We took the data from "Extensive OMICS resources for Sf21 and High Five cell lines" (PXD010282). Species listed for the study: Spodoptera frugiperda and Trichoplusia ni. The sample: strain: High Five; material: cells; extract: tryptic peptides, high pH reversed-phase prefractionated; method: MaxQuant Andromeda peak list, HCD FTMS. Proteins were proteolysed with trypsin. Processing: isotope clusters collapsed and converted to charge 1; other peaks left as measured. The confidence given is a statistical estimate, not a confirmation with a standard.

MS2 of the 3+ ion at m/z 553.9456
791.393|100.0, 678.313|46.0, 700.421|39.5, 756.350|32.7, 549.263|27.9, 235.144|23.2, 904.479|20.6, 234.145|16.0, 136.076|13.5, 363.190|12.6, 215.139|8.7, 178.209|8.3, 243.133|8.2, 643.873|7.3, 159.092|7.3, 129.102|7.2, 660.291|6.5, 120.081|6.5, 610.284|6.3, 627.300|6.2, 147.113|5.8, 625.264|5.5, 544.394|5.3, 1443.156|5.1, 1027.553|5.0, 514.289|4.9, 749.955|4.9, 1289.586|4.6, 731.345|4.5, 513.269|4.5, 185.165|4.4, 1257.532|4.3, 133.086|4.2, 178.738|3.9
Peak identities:
| m/z | ion |
|---|---|
| 129.10 | y1-H2O |
| 147.11 | y1 |
| 159.09 | imm. W |
| 215.14 | a2 |
| 234.15 | y2 |
| 243.13 | b2 |
| 363.19 | y3 |
| 513.27 | b5 |
| 549.26 | y4 |
| 610.28 | b6-NH3 |
| 627.30 | b6 |
| 660.29 | y5-H2O |
| 678.31 | y5 |
| 756.35 | b7 |
| 791.39 | y6 |
| 904.48 | y7 |
Sequence: IEQAANEIIEWESK
Probability correct: 99%
Modifications: none
Theoretical neutral mass: 1658.8152 Da
Precursor error: -0.1 ppm
Intensity explained: 67%
Cleavages seen: 10 of 13
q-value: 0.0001
Taxon: Trichoplusia ni
Observed mass: 1658.815 Da